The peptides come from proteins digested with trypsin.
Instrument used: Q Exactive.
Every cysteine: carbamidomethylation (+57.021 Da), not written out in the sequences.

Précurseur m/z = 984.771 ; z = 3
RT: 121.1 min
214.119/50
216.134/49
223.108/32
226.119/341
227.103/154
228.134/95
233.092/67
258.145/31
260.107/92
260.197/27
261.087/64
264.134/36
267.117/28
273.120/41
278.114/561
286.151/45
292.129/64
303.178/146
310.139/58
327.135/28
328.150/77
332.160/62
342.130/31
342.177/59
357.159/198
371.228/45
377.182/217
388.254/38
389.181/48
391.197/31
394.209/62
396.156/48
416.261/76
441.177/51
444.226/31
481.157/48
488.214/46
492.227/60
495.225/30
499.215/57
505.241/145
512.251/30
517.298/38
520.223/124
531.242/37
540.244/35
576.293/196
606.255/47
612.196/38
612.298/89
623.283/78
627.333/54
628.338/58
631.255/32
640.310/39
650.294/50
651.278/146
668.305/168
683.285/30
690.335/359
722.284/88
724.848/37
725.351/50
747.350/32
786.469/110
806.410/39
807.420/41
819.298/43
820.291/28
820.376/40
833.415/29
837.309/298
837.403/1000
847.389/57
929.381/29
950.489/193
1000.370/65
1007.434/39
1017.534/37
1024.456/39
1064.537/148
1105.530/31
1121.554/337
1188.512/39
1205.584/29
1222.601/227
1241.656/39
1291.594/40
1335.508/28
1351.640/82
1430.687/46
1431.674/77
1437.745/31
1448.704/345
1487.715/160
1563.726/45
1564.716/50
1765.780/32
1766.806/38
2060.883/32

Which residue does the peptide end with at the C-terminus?
Arginine, written R.

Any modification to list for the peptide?
No, none to report.

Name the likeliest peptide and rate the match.
YNVQYPQMYSDDPETGNIFNCIQR
Conf.: 99%

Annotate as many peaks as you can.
{"837.403": "y6", "278.114": "b2", "690.335": "y5", "1448.704": "y12", "226.119": "int. PQ", "1121.554": "y9", "1222.601": "y10", "377.182": "b3", "357.159": "int. PQM", "576.293": "y4", "950.489": "y7", "668.305": "b5", "227.103": "int. PE", "1064.537": "y8", "651.278": "b5-NH3", "303.178": "y2", "505.241": "b4", "520.223": "int. YPQM", "228.134": "int. VQ", "260.107": "b2-H2O", "612.298": "int. PETGNI", "722.284": "int. PQMYSD", "1351.640": "y11", "328.150": "int. PET", "1431.674": "y12-NH3", "416.261": "y3", "292.129": "int. QY", "261.087": "b2-NH3", "342.177": "int. NVQ", "310.139": "int. PET-H2O", "499.215": "int. PETGN", "725.351": "y12++ M+1", "1564.716": "y13 M+1", "214.119": "int. NV", "650.294": "b5-H2O", "481.157": "int. YSDD", "389.181": "int. QYP", "1430.687": "y12-H2O", "488.214": "b4-NH3", "286.151": "y2-NH3", "1563.726": "y13", "273.120": "int. TGN", "820.376": "y6-NH3", "640.310": "a5", "1007.434": "b8-NH3", "1024.456": "b8", "724.848": "y12++", "264.134": "int. QY-CO", "747.350": "b6-H2O", "1765.780": "y15", "391.197": "int. VQY", "342.130": "int. DPE", "1205.584": "y10-NH3"}